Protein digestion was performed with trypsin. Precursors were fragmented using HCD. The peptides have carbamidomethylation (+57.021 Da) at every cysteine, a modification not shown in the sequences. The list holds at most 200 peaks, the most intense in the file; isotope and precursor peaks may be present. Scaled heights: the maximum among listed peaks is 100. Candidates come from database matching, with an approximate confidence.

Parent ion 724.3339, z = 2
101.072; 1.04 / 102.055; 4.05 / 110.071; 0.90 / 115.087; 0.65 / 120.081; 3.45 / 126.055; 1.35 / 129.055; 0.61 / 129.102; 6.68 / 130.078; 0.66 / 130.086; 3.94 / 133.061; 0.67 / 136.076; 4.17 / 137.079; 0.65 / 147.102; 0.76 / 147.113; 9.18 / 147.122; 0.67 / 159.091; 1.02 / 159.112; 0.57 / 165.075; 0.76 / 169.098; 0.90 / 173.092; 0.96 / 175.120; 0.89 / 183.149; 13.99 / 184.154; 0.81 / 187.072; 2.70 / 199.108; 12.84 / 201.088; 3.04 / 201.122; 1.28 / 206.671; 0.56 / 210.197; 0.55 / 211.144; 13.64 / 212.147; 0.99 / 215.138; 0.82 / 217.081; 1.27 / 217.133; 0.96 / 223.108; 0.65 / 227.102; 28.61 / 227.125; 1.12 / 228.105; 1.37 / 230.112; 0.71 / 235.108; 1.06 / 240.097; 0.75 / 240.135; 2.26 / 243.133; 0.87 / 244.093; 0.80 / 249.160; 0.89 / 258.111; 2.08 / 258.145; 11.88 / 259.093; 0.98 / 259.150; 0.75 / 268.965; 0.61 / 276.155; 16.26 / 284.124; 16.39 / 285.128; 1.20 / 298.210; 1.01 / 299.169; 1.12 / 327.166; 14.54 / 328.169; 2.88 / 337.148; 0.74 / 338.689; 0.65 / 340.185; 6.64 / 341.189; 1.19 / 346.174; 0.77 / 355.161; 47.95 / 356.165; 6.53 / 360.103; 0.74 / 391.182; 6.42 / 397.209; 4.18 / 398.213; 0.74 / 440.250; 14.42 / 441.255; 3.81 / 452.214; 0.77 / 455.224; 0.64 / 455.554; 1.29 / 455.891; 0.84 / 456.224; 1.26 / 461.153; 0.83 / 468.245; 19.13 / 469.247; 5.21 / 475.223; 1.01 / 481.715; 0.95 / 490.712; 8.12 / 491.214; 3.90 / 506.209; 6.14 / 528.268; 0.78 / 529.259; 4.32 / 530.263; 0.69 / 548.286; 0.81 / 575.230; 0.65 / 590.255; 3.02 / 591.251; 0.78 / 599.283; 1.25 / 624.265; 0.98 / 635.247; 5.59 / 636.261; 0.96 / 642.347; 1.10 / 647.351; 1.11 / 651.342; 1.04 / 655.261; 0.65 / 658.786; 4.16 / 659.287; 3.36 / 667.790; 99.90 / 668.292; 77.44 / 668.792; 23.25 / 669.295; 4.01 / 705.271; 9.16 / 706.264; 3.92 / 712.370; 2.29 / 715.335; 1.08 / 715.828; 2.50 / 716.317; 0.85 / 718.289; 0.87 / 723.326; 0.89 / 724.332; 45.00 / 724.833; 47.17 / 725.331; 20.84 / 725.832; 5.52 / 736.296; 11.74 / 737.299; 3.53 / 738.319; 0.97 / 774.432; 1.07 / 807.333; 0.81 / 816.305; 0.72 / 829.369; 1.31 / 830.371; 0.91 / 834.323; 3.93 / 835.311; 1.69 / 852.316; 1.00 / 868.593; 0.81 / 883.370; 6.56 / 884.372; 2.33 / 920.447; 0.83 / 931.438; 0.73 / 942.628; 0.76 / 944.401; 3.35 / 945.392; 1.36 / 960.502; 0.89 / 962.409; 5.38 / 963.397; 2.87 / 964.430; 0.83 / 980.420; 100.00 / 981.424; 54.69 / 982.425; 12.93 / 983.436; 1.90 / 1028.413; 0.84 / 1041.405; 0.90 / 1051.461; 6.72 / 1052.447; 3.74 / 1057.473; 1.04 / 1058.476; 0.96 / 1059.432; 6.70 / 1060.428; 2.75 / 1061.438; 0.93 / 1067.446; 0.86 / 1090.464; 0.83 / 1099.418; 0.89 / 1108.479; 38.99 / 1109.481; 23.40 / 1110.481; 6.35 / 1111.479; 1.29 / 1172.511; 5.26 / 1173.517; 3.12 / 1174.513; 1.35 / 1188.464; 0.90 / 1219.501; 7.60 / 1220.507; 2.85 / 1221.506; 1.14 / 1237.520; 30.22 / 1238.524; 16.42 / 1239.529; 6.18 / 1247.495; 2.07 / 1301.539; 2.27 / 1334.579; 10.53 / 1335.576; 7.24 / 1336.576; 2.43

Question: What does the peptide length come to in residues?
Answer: 13 residues.

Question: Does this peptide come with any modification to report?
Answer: No modification to report.

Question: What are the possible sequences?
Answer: IPEGAPFTEDDEK (confident, 99%)

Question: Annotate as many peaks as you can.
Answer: 147.113 (y1) | 276.155 (y2) | 391.182 (y3) | 506.209 (y4) | 635.247 (y5) | 736.296 (y6) | 883.370 (y7) | 980.420 (y8) | 490.712 (y8++) | 1051.461 (y9) | 1108.479 (y10) | 1237.520 (y11) | 1334.579 (y12) | 667.790 (y12++) | 211.144 (b2) | 340.185 (b3) | 397.209 (b4) | 468.245 (b5) | 712.370 (b7) | 1057.473 (b10) | 1172.511 (b11) | 1301.539 (b12) | 129.102 (y1-H2O) | 130.086 (y1-NH3) | 258.145 (y2-H2O) | 718.289 (y6-H2O) | 962.409 (y8-H2O) | 963.397 (y8-NH3) | 481.715 (y8-H2O++) | 1090.464 (y10-H2O) | 1219.501 (y11-H2O) | 658.786 (y12-H2O++) | 183.149 (a2) | 440.250 (a5) | 715.335 (prec-H2O++) | 715.828 (prec-NH3++) | 724.332 (prec++) | 169.098 (AP internal) | 187.072 (EG internal) | 199.108 (PE-CO internal) | 227.102 (PE internal) | 284.124 (PEG internal) | 346.174 (PFT internal) | 355.161 (PEGA internal) | 360.103 (EDD internal) | 452.214 (PEGAP internal) | 461.153 (TEDD internal) | 599.283 (PEGAPF internal) | 705.271 (PFTEDD internal) | 102.055 (Imm-E) | 120.081 (Imm-F) | 184.154 (a2 M+1) | 212.147 (b2 M+1) | 228.105 (PE internal M+1) | 259.150 (y2-H2O M+1) | 285.128 (PEG internal M+1) | 341.189 (b3 M+1) | 356.165 (PEGA internal M+1) | 398.213 (b4 M+1) | 441.255 (a5 M+1) | 469.247 (b5 M+1) | 491.214 (y8++ M+1) | 659.287 (y12-H2O++ M+1) | 668.292 (y12++ M+1) | 668.792 (y12++ M+2) | 669.295 (y12++ M+3) | 724.833 (prec++ M+1) | 725.331 (prec++ M+2) | 725.832 (prec++ M+3) | 737.299 (y6 M+1) | 884.372 (y7 M+1) | 981.424 (y8 M+1) | 982.425 (y8 M+2) | 983.436 (y8 M+3) | 1058.476 (b10 M+1) | 1109.481 (y10 M+1) | 1110.481 (y10 M+2) | 1111.479 (y10 M+3) | 1173.517 (b11 M+1) | 1174.513 (b11 M+2) | 1220.507 (y11-H2O M+1) | 1221.506 (y11-H2O M+2) | 1238.524 (y11 M+1) | 1239.529 (y11 M+2) | 1335.576 (y12 M+1) | 1336.576 (y12 M+2)

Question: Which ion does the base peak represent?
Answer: What appears at m/z 980.420 is y8, namely the last 8 residues (PFTEDDEK), charge 1+.